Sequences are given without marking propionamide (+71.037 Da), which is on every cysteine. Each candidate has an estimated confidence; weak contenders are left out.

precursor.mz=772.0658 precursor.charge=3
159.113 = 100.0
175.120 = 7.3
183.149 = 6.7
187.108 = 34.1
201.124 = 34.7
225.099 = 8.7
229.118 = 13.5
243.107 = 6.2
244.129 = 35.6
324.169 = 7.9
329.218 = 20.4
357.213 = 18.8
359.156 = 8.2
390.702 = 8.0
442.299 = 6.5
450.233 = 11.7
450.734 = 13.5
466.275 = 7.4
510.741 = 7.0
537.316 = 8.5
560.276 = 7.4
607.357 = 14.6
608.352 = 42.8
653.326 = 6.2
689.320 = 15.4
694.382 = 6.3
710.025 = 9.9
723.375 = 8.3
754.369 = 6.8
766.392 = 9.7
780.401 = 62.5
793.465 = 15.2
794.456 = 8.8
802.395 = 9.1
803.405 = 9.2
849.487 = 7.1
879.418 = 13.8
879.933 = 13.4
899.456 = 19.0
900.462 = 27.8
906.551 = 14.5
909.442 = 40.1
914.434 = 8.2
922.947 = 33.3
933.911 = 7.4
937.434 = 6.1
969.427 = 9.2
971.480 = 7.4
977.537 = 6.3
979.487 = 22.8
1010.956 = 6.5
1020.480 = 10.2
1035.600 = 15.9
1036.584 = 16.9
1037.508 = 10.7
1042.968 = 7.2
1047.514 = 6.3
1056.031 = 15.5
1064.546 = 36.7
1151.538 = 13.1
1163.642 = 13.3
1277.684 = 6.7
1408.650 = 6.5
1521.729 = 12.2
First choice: SVGLISHVLEQNQEGDAAYRK
Estimated confidence: 99%
Could also be: nothing close
Modifications: none; Elemental formula: C99H160N30O34; Calculated monoisotopic mass: 2313.1713 Da; Precursor mass error: +1.8 ppm; Share of listed intensity explained: 72%; Bonds covered: 17 of 20; Species: Bos taurus; Measured neutral mass: 2313.176 Da
Ion assignments:
159.113 = 100.0 a2
175.120 = 7.3 ?
183.149 = 6.7 ?
187.108 = 34.1 b2
201.124 = 34.7 internal IS
225.099 = 8.7 internal SH
229.118 = 13.5 ?
243.107 = 6.2 internal QN
244.129 = 35.6 b3
324.169 = 7.9 internal SHV
329.218 = 20.4 a4
357.213 = 18.8 b4
359.156 = 8.2 ?
390.702 = 8.0 y7 2+
442.299 = 6.5 ?
450.233 = 11.7 ?
450.734 = 13.5 ?
466.275 = 7.4 y3
510.741 = 7.0 y9-NH3 2+
537.316 = 8.5 y4
560.276 = 7.4 ?
607.357 = 14.6 ?
608.352 = 42.8 y5
653.326 = 6.2 ?
689.320 = 15.4 ?
694.382 = 6.3 b7
710.025 = 9.9 ?
723.375 = 8.3 y6
754.369 = 6.8 ?
766.392 = 9.7 precursor-NH3 3+
780.401 = 62.5 y7
793.465 = 15.2 b8
794.456 = 8.8 ?
802.395 = 9.1 y14-NH3 2+
803.405 = 9.2 ?
849.487 = 7.1 ?
879.418 = 13.8 y15 2+
879.933 = 13.4 ?
899.456 = 19.0 ?
900.462 = 27.8 ?
906.551 = 14.5 b9
909.442 = 40.1 y8
914.434 = 8.2 y16-NH3 2+
922.947 = 33.3 y16 2+
933.911 = 7.4 ?
937.434 = 6.1 ?
969.427 = 9.2 ?
971.480 = 7.4 ?
977.537 = 6.3 ?
979.487 = 22.8 y17 2+
1010.956 = 6.5 ?
1020.480 = 10.2 y9-NH3
1035.600 = 15.9 b10
1036.584 = 16.9 ?
1037.508 = 10.7 y9
1042.968 = 7.2 ?
1047.514 = 6.3 ?
1056.031 = 15.5 y19-NH3 2+
1064.546 = 36.7 y19 2+
1151.538 = 13.1 y10
1163.642 = 13.3 b11
1277.684 = 6.7 b12
1408.650 = 6.5 y12
1521.729 = 12.2 y13

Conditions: The sample derives from Bos taurus. Sample conditions: strain: German Holstein; material: kidney cortex and medulla; medium: total mixed ration, 15% crude protein. The proteins were cleaved with trypsin. Spectra from Q Exactive HF.